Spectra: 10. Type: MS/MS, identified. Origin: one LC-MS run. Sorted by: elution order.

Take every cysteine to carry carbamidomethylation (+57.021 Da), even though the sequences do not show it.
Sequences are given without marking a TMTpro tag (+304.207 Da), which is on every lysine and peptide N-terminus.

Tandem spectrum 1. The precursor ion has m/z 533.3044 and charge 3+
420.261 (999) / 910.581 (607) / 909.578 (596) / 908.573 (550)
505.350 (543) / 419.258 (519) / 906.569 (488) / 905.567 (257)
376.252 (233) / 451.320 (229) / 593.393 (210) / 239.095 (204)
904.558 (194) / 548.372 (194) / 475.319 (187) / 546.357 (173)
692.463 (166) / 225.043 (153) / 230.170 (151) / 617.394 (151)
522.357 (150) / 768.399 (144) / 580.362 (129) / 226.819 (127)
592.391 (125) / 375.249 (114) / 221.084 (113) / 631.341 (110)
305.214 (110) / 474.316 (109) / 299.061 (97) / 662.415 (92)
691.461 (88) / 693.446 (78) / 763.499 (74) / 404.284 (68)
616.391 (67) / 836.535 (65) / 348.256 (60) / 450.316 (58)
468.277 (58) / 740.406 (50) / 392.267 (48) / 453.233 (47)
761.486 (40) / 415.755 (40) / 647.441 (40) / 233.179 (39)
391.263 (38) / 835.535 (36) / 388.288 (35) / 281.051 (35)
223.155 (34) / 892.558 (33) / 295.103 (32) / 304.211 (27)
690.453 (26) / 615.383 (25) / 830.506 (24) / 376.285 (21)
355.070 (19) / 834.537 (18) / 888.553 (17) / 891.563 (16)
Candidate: YYHHIEK, probability 0.90
Formula: C63[13C]14H114N14[15N]4O18; Theoretical neutral mass: 1596.8910 Da; Precursor mass error: +0.3 ppm; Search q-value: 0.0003; Protein's organism: Bdellovibrio bacteriovorus; Measured neutral mass: 1596.891 Da
Fragment assignments: 305.214 [tag ion], 415.755 [y4(2+)], 451.320 [y1], 453.233 [b4(2+)], 468.277 [b1], 580.362 [y2], 631.341 [b2], 693.446 [y3], 740.406 [a3], 768.399 [b3], 830.506 [y4]

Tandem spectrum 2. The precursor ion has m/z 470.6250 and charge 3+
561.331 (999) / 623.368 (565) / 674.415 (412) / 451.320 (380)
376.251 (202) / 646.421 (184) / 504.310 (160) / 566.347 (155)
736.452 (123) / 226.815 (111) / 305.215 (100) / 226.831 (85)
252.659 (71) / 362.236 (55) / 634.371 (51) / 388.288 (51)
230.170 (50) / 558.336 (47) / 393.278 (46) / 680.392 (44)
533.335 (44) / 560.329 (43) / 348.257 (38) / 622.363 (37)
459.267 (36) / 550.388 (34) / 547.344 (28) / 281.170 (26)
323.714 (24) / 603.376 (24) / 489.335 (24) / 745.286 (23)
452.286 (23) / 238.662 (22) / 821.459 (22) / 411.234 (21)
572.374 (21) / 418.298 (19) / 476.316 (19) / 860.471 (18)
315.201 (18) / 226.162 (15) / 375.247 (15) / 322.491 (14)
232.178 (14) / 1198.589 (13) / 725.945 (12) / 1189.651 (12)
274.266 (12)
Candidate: AQGILGDK, probability 0.99
Formula: C50[13C]14H110N12[15N]4O18; Theoretical neutral mass: 1408.8535 Da; Precursor mass error: -0.2 ppm; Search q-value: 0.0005; Protein's organism: Bdellovibrio bacteriovorus; Measured neutral mass: 1408.853 Da
Fragment assignments: 226.162 [y1(2+)], 305.215 [tag ion], 348.257 [a1], 376.251 [b1], 451.320 [y1], 476.316 [a2], 504.310 [b2], 533.335 [a3], 561.331 [b3], 566.347 [y2], 623.368 [y3], 646.421 [a4], 674.415 [b4], 736.452 [y4]

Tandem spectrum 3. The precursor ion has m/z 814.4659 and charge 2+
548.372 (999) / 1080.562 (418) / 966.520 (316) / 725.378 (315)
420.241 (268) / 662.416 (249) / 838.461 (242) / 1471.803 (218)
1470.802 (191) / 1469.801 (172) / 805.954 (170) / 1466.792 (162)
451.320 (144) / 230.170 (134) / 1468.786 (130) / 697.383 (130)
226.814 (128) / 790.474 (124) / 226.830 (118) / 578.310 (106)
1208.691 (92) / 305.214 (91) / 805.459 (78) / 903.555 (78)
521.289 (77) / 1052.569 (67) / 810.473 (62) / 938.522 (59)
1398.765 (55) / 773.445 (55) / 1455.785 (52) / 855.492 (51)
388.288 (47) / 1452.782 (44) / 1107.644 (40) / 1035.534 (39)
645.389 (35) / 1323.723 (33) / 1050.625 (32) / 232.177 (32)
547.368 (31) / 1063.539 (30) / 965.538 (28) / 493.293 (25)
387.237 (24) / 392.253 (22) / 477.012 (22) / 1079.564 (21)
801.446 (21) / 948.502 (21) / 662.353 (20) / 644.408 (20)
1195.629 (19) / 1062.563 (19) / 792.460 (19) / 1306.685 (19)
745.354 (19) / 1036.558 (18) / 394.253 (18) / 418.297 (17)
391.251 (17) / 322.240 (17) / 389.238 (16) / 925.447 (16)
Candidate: DTGFLQNPK, probability 0.99
Formula: C61[13C]14H120N14[15N]4O21; Theoretical neutral mass: 1626.9227 Da; Precursor mass error: -3.3 ppm; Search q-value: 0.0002; Protein's organism: Bdellovibrio bacteriovorus; Measured neutral mass: 1626.917 Da
Fragment assignments: 305.214 [tag ion], 420.241 [b1], 451.320 [y1], 493.293 [a2], 521.289 [b2], 548.372 [y2], 578.310 [b3], 644.408 [y3-18], 645.389 [y3-17], 662.416 [y3], 697.383 [a4], 725.378 [b4], 773.445 [y4-17], 790.474 [y4], 805.459 [prec-18(2+)], 805.954 [prec-17(2+)], 810.473 [a5], 838.461 [b5], 903.555 [y5], 938.522 [a6], 948.502 [b6-18], 966.520 [b6], 1050.625 [y6], 1052.569 [a7], 1063.539 [b7-17], 1080.562 [b7], 1107.644 [y7], 1208.691 [y8]

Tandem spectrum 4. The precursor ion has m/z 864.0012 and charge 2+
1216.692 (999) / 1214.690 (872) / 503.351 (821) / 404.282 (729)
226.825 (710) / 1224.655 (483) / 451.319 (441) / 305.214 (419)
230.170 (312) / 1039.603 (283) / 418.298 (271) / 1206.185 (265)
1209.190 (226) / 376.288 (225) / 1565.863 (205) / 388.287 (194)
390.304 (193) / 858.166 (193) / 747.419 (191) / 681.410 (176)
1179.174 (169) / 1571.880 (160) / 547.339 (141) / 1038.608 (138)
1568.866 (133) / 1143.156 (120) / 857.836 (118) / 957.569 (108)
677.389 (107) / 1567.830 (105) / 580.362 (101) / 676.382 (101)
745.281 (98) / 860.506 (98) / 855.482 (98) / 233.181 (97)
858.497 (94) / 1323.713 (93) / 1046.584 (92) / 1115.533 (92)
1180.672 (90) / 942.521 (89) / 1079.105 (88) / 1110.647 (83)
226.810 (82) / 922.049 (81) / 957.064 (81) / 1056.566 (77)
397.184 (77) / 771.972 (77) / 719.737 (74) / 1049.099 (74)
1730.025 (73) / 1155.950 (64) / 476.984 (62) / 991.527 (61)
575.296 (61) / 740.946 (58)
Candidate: VVPANNFTEK, probability 0.99
Formula: C66[13C]14H129N15[15N]4O22; Theoretical neutral mass: 1725.9911 Da; Precursor mass error: -1.9 ppm; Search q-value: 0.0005; Protein's organism: Bdellovibrio bacteriovorus; Measured neutral mass: 1725.988 Da
Fragment assignments: 305.214 [tag ion], 376.288 [a1], 397.184 [PANN internal], 404.282 [b1], 451.319 [y1], 503.351 [b2], 580.362 [y2], 681.410 [y3], 855.482 [prec-17(2+)], 942.521 [y5], 1056.566 [y6], 1224.655 [y8], 1323.713 [y9]

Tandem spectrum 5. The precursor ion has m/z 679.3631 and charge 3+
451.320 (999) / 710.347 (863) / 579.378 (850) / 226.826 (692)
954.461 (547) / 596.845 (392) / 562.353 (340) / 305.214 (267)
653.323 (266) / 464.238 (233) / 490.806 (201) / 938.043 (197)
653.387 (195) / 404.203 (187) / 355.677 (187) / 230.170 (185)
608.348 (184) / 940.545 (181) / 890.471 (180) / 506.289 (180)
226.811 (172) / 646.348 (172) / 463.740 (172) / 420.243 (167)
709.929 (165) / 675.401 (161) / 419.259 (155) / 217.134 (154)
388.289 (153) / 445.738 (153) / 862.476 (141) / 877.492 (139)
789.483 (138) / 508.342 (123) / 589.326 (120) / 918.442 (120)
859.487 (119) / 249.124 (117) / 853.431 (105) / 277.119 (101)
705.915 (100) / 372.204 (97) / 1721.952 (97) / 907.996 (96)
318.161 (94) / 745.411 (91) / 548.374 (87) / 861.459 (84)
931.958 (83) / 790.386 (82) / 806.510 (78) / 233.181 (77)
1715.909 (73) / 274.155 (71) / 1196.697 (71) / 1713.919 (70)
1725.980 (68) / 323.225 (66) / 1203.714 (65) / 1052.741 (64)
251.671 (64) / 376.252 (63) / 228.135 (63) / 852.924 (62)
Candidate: NSM(+15.99)GPFFEQVQK, probability 0.99
Formula: C79[13C]14H144N18[15N]4O26S; Theoretical neutral mass: 2035.0694 Da; Precursor mass error: -0.9 ppm; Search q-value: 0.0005; Protein's organism: Bdellovibrio bacteriovorus; Measured neutral mass: 2035.067 Da
Fragment assignments: 305.214 [tag ion], 419.259 [b1], 451.320 [y1], 506.289 [b2], 562.353 [y2-17], 579.378 [y2], 589.326 [b3-64], 646.348 [b4-64], 653.323 [b3], 710.347 [b4], 789.483 [y4-17], 806.510 [y4], 890.471 [b6-64], 954.461 [b6]

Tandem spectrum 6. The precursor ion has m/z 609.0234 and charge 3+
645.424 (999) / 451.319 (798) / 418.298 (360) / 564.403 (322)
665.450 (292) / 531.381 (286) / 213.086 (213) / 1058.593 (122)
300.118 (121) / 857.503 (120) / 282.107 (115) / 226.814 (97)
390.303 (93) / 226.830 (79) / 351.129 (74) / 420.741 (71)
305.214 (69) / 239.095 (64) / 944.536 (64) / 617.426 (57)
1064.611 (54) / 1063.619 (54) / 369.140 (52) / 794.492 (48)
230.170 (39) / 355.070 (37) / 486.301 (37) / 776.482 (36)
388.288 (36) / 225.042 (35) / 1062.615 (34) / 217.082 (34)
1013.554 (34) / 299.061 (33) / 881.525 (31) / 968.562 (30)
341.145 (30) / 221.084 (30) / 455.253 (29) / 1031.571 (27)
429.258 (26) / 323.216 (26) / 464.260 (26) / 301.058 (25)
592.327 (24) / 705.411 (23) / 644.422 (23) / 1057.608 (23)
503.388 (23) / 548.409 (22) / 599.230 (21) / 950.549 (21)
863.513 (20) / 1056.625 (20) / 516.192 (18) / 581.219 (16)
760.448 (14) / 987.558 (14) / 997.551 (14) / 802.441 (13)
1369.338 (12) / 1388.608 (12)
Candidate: ILNPDSSETLK, probability 0.99
Formula: C68[13C]14H139N15[15N]4O26; Theoretical neutral mass: 1824.0490 Da; Precursor mass error: -0.3 ppm; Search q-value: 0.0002; Protein's organism: Bdellovibrio bacteriovorus; Measured neutral mass: 1824.048 Da
Fragment assignments: 213.086 [PD internal], 217.082 [SE internal], 282.107 [PDS-18 internal], 300.118 [PDS internal], 305.214 [tag ion], 390.303 [a1], 418.298 [b1], 451.319 [y1], 503.388 [a2], 516.192 [PDSSE internal], 531.381 [b2], 564.403 [y2], 617.426 [a3], 645.424 [b3], 665.450 [y3], 776.482 [y4-18], 794.492 [y4], 857.503 [b5], 863.513 [y5-18], 881.525 [y5], 944.536 [b6], 950.549 [y6-18], 968.562 [y6], 1013.554 [b7-18], 1031.571 [b7]

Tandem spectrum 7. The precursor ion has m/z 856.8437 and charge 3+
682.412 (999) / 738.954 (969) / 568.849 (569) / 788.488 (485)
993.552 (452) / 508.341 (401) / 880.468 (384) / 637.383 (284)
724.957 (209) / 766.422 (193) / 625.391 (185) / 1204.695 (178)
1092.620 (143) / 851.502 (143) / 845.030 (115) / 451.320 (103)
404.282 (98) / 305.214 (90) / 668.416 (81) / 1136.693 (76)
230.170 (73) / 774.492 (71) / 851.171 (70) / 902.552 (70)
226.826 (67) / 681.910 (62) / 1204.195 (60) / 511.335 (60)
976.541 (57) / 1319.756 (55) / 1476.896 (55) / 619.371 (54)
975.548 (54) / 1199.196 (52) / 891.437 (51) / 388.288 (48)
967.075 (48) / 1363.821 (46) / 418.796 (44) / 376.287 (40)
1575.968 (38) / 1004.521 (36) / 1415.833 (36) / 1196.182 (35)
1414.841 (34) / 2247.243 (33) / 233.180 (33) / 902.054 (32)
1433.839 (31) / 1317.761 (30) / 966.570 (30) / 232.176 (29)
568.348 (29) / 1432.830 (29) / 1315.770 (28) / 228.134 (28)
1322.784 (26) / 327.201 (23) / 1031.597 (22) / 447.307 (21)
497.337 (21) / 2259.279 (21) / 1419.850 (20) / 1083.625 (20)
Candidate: VKGQDINLVLNEEGK, probability 0.99
Formula: C95[13C]21H197N23[15N]6O34; Theoretical neutral mass: 2567.5104 Da; Precursor mass error: -0.5 ppm; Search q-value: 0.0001; Protein's organism: Bdellovibrio bacteriovorus; Measured neutral mass: 2567.509 Da
Fragment assignments: 228.134 [IN internal], 305.214 [tag ion], 327.201 [NLV internal], 376.287 [a1], 404.282 [b1], 418.796 [b2(2+)], 447.307 [b3(2+)], 451.320 [y1], 508.341 [y2], 511.335 [b4(2+)], 568.849 [b5(2+)], 619.371 [y3-18], 625.391 [b6(2+)], 637.383 [y3], 682.412 [b7(2+)], 738.954 [b8(2+)], 766.422 [y4], 788.488 [b9(2+)], 845.030 [b10(2+)], 851.171 [prec-17(3+)], 851.502 [prec-17(3+) 13C], 880.468 [y5], 902.054 [b11(2+)], 902.552 [b11(2+) 13C], 966.570 [b12(2+)], 967.075 [b12(2+) 13C], 975.548 [y6-18], 993.552 [y6], 1092.620 [y7], 1136.693 [b5], 1319.756 [y9], 1363.821 [b7], 1432.830 [y10], 1433.839 [y10 13C], 1476.896 [b8], 1575.968 [b9]

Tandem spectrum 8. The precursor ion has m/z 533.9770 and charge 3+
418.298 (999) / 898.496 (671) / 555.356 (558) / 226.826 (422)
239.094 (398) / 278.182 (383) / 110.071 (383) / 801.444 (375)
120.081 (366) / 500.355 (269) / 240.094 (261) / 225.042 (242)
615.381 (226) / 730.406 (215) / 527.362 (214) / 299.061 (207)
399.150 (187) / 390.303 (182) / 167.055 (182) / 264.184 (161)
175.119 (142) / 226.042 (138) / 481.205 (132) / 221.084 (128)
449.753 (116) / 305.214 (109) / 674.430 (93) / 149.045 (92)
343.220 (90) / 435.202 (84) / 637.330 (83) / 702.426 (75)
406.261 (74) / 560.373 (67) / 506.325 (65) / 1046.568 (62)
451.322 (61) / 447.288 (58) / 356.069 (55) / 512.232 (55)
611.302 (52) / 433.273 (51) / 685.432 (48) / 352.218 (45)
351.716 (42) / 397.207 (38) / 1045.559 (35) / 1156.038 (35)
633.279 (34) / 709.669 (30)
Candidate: LHFPADDIVIR, probability 0.99
Formula: C68[13C]7H119N17[15N]2O19; Theoretical neutral mass: 1598.9105 Da; Precursor mass error: -0.8 ppm; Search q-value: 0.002; Protein's organism: Bdellovibrio bacteriovorus; Measured neutral mass: 1598.909 Da
Fragment assignments: 110.071 [H immonium], 120.081 [F immonium], 175.119 [y1], 278.182 [b2(2+)], 305.214 [tag ion], 351.716 [b3(2+)], 390.303 [a1], 399.150 [PADD internal], 418.298 [b1], 449.753 [y8(2+)], 500.355 [y4], 512.232 [PADDI internal], 527.362 [a2], 555.356 [b2], 611.302 [PADDIV internal], 615.381 [y5], 674.430 [a3], 702.426 [b3], 730.406 [y6], 801.444 [y7], 898.496 [y8], 1045.559 [y9]

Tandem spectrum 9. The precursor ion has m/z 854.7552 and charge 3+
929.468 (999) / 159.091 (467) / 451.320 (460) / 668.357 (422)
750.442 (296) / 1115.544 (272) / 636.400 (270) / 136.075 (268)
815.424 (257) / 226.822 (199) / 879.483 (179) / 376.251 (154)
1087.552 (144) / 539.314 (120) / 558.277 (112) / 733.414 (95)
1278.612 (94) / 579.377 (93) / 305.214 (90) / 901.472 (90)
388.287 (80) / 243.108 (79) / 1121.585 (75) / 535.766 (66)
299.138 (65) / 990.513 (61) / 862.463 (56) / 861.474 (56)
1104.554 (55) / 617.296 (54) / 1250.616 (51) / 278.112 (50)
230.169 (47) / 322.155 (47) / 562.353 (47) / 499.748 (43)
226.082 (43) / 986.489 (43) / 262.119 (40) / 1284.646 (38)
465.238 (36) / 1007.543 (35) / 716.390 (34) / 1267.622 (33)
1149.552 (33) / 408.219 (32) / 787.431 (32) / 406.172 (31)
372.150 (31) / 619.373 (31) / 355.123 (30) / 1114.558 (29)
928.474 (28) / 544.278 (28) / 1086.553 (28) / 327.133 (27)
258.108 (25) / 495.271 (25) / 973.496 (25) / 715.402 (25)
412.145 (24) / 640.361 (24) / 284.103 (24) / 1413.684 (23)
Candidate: AYEFNWYYNQENGQK, probability 0.99
Formula: C106[13C]14H166N24[15N]4O34; Theoretical neutral mass: 2561.2472 Da; Precursor mass error: -1.4 ppm; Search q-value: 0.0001; Protein's organism: Bdellovibrio bacteriovorus; Measured neutral mass: 2561.244 Da
Fragment assignments: 136.075 [Y immonium], 159.091 [W immonium], 243.108 [NQ internal], 258.108 [QE internal], 262.119 [FN internal], 278.112 [YN internal], 299.138 [YY-28 internal], 305.214 [tag ion], 327.133 [YY internal], 372.150 [NQE internal], 376.251 [b1], 406.172 [YNQ internal], 451.320 [y1], 495.271 [y6-18(2+)], 539.314 [b2], 562.353 [y2-17], 579.377 [y2], 619.373 [y3-17], 636.400 [y3], 640.361 [a3], 668.357 [b3], 733.414 [y4-17], 750.442 [y4], 787.431 [a4], 815.424 [b4], 861.474 [y5-18], 862.463 [y5-17], 879.483 [y5], 901.472 [a5], 929.468 [b5], 990.513 [y6-17], 1007.543 [y6], 1087.552 [a6], 1104.554 [y7-17], 1115.544 [b6], 1121.585 [y7], 1250.616 [a7], 1267.622 [y8-17], 1278.612 [b7], 1284.646 [y8]

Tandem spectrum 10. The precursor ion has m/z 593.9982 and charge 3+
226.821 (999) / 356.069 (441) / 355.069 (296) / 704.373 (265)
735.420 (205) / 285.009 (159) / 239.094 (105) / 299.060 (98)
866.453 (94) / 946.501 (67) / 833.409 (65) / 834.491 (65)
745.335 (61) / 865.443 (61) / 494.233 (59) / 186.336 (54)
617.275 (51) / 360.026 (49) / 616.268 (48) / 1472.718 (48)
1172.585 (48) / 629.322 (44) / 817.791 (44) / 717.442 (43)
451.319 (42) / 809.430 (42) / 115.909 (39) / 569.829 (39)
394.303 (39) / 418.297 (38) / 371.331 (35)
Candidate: TISEVIEPIFGDR, probability 0.90
Formula: C74[13C]7H131N17[15N]2O25; Theoretical neutral mass: 1778.9739 Da; Precursor mass error: -0.6 ppm; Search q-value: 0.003; Protein's organism: Bdellovibrio bacteriovorus; Measured neutral mass: 1778.973 Da
Fragment assignments: 494.233 [y4], 704.373 [y6], 735.420 [b4], 833.409 [y7], 834.491 [b5], 946.501 [y8]

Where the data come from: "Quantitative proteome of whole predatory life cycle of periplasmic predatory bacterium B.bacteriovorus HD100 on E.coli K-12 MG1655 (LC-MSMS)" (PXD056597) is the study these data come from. This sample is of Bdellovibrio bacteriovorus HD100 origin. Sample details: strain: HD100 and K-12 MG1655; material: cell pellet; genotype: wild type; medium: Ca/HEPES buffer. The sample was digested using trypsin. Spectra from Orbitrap Fusion Lumos.